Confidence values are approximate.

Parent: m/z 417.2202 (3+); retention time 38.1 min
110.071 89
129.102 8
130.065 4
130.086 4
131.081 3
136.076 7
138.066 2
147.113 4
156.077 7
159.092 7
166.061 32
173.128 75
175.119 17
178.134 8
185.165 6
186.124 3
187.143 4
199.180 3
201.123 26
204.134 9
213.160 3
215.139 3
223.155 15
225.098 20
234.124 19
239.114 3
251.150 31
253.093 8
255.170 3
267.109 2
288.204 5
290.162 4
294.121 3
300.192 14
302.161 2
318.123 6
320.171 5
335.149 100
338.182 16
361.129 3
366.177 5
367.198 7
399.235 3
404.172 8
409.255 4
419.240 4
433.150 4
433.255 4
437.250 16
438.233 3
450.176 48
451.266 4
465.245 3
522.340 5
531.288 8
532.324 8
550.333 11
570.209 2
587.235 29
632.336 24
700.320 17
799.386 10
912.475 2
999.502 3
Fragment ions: 175.119 [y1 +R], 335.149 [y2 +C[Carbamidomethyl]], 450.176 [y3 +N[Deamidated]], 587.235 [y4 +H], 294.121 [y4++], 700.320 [y5 +L], 799.386 [y6 +V], 912.475 [y7 +L], 999.502 [y8 +S], 251.150 [b2 +IH], 338.182 [b3 +S], 451.266 [b4 +L], 550.333 [b5 +V], 318.123 [y2-NH3], 433.150 [y3-NH3], 570.209 [y4-NH3], 320.171 [b3-H2O], 433.255 [b4-H2O], 532.324 [b5-H2O], 223.155 [a2], 522.340 [a5], 173.128 [internal SL-CO], 185.165 [internal LV-CO], 201.123 [internal SL], 213.160 [internal LV], 225.098 [internal HS], 253.093 [internal HN[Deamidated]], 300.192 [internal SLV], 366.177 [internal LHN[Deamidated]], 437.250 [internal HSLV], 465.245 [internal VLHN[Deamidated]], 110.071 [H immonium]
Best candidate: IHSLVLHN[Deamidated]C[Carbamidomethyl]R
Posterior probability: 0.99
Not ruled out: none
PTMs: deamidation on N8 and carbamidomethylation on C9 | Chemical formula: C53H88N18O15S | Bonds covered: 8 of 9 | Neutral mass: 1248.639 Da | Residues whose order the peaks leave open: I1-H2

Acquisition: The sample was sourced from Homo sapiens. The sample: clinical group: histologically normal; time: adult; material: heart; extract: basic reversed-phase peptide fractionation; method: basic reversed-phase fractionation, LTQ Orbitrap Elite; fraction: 04. Proteolysis was carried out with trypsin. MS2 fragmentation method: HCD.